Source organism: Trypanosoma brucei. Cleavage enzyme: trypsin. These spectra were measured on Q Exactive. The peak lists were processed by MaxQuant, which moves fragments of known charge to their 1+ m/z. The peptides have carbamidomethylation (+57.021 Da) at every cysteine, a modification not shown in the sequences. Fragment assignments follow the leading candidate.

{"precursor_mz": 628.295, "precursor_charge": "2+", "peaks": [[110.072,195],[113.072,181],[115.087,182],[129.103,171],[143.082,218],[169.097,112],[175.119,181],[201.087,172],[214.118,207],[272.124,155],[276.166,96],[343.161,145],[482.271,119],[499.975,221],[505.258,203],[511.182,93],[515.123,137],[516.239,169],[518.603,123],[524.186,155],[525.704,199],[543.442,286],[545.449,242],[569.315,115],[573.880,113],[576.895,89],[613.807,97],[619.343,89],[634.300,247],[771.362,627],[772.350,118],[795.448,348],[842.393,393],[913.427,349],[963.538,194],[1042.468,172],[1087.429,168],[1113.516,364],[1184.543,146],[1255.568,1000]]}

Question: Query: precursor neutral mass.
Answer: Mass (neutral) 1254.575 Da, computed as (m/z − 1.00728) × 2.

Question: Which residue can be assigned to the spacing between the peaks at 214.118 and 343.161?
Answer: The step is 129.043; glutamate (E) has residue mass 129.043 and matches it.

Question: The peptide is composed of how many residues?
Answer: Peptide length = 12 residues.

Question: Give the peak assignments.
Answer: 175.119 y1 | 505.258 y4 | 634.300 y5 | 771.362 y6 | 842.393 y7 | 913.427 y8 | 1042.468 y9 | 1113.516 y10 | 1184.543 y11 | 143.082 b2 | 214.118 b3 | 343.161 b4 | 115.087 a2 | 201.087 int. AE | 272.124 int. AAE | 110.072 imm H

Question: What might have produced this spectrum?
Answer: AAAEAAHEAMQR (confidence 0.99)

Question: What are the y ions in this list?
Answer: y1, y4, y5, y6, y7, y8, y9, y10 and y11.

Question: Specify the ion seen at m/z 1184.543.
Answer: Ion: y11. m/z: 1184.543. Corresponds to the last 11 residues (AAEAAHEAMQR), charge 1+.

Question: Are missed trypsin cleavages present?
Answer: None were missed.

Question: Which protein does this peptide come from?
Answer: Uncharacterized protein (Tb11.01.2200, Q383N6), residues 408 to 419.